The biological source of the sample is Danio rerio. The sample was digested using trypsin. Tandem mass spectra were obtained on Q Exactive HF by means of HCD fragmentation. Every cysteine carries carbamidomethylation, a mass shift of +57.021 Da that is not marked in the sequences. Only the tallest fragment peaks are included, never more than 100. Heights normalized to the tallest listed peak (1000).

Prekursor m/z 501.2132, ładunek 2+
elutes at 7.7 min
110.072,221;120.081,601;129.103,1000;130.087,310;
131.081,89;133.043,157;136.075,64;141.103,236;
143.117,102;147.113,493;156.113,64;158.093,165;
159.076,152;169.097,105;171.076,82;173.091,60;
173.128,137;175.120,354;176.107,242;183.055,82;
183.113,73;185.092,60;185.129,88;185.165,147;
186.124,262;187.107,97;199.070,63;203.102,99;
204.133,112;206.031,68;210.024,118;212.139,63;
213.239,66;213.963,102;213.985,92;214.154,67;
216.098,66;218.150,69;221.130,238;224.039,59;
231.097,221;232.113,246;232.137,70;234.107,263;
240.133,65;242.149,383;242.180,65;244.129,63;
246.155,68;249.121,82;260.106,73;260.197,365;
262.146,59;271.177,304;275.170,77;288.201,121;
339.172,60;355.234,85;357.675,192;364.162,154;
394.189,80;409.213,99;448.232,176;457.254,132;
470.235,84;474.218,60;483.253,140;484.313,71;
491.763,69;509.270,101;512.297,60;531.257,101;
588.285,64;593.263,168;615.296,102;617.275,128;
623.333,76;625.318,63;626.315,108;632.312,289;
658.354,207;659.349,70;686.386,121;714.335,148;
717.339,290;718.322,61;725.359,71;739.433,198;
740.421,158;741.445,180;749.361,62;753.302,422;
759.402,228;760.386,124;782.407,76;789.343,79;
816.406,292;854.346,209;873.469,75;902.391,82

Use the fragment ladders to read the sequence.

A neutral mass of 1000.412 Da follows from the precursor at m/z 501.2132 with charge 2+.

y fragments, read from the C-terminus, starting with one water and one proton (19.018):
y1 147.113: +128.095 = K
y2 204.133: +57.020 = G
y3 364.162: +160.029 = C(+57.02)
y5 593.263: +229.101 = a gap, perhaps Q + T
y6 753.302: +160.039 = C(+57.02)
y7 854.346: +101.044 = T
MH+ minus the last y ion: 147.07 = F

These singly charged ions give only part of the sequence: FTC[gap 229.101]CGK.

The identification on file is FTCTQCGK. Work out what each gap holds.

TQ accounts for the 229.101 gap (calc. 229.106).
Total: 1000.411 Da calculated, 1000.412 Da from the precursor.

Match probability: 99%
Peak identities:
- 129.103: y1-H2O+
- 120.081: imm F
- 147.113: y1+
- 753.302: y6+
- 130.087: y1-NH3+
- 186.124: y2-H2O+
- 221.130: a2+
- 854.346: y7+
- 593.263: y5+
- 133.043: imm C(cam)
- 364.162: y3+
- 204.133: y2+
- 187.107: y2-NH3+
- 249.121: b2+